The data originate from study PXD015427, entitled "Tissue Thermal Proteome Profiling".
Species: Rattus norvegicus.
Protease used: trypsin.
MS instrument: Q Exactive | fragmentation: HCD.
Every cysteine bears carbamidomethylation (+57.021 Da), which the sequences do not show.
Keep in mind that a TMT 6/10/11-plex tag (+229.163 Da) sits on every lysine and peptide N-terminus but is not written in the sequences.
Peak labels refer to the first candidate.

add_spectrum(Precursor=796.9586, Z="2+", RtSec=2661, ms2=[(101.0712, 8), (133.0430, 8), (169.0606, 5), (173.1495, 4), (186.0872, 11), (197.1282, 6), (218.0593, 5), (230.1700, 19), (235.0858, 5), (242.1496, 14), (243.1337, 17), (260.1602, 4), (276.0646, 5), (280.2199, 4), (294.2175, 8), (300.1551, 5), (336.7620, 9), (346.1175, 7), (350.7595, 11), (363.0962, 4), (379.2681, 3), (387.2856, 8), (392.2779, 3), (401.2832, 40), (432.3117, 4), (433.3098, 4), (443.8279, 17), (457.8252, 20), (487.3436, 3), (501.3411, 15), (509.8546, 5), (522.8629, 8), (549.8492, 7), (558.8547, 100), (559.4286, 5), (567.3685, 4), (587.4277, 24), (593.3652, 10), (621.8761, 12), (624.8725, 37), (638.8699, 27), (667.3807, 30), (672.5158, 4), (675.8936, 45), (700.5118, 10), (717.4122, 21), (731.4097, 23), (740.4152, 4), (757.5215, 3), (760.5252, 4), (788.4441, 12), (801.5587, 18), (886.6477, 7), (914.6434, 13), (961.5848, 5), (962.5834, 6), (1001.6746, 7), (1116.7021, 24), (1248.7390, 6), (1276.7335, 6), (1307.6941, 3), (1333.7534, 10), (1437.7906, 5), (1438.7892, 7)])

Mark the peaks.
101.0712 = Q immonium, 133.0430 = C(cam) immonium, 186.0872 = internal-GQ, 218.0593 = internal-CG, 230.1700 = tag ion, 242.1496 = y2-H2O, 243.1337 = y2-NH3, 260.1602 = y2, 276.0646 = internal-DC, 300.1551 = y3-NH3, 346.1175 = internal-CGQ, 363.0962 = internal-SDC, 501.3411 = b5^2+, 549.8492 = b6-H2O^2+, 558.8547 = b6^2+, 559.4286 = a1, 587.4277 = b1, 638.8699 = b7^2+, 667.3807 = b8^2+, 672.5158 = a2, 700.5118 = b2, 731.4097 = b9^2+, 788.4441 = p-NH3^2+, 801.5587 = b3, 886.6477 = a4, 914.6434 = b4, 1001.6746 = b5, 1116.7021 = b6, 1248.7390 = a7, 1276.7335 = b7, 1333.7534 = b8

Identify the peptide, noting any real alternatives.
KITISDCGQL
Confidence: high